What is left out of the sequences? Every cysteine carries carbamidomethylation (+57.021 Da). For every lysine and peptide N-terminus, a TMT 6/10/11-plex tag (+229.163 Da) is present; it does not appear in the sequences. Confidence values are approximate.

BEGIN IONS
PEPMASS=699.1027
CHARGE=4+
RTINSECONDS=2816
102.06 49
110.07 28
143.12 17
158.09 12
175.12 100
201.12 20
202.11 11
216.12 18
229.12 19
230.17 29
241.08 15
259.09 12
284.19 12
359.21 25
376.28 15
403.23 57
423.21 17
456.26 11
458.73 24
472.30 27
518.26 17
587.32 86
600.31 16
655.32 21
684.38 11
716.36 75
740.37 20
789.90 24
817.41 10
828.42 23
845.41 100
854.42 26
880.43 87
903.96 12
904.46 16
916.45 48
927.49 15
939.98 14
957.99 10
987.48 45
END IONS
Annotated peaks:
175.12 y1
403.23 y3
518.26 y4
655.32 y5
880.43 y7
740.37 y12^2+
789.90 y13^2+
854.42 y14^2+
903.96 y15^2+
359.21 b1
472.30 b2
587.32 b3
716.36 b4
845.41 b5
916.45 b6
987.48 b7
158.09 y1-NH3
817.41 a5
201.12 int. ID-CO
229.12 int. ID
241.08 int. Q[+0.9840]E-H2O
259.09 int. Q[+0.9840]E
102.06 immonium E
110.07 immonium H
230.17 whole tag
904.46 y15^2+ M+1
Possible peptides:
#1 EIDQ[+0.9840]EAAVEVSQLRDPQHDLDR - confident, 99%
Formula: C114[13C]4H190N33[15N]O44 | Monoisotopic mass: 2792.3780 Da | Explained intensity: 82% | Cleavages seen: 15 of 21 | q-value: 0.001 | Taxon: Mus musculus

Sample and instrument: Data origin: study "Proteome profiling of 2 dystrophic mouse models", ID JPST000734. Organism(s): Mus musculus. Recorded for this sample: strain: C57BL/6 background; material: tibialis anterior muscle; health: mixed: healthy and Duchenne muscular dystrophy models; time: 16 weeks of age; multiplexed genotypes: wild type, mdx, mdx52 (3 mice each); fraction: IEF fraction 16. The digest was prepared with trypsin. Instrument used: Q Exactive. Fragmentation used: HCD.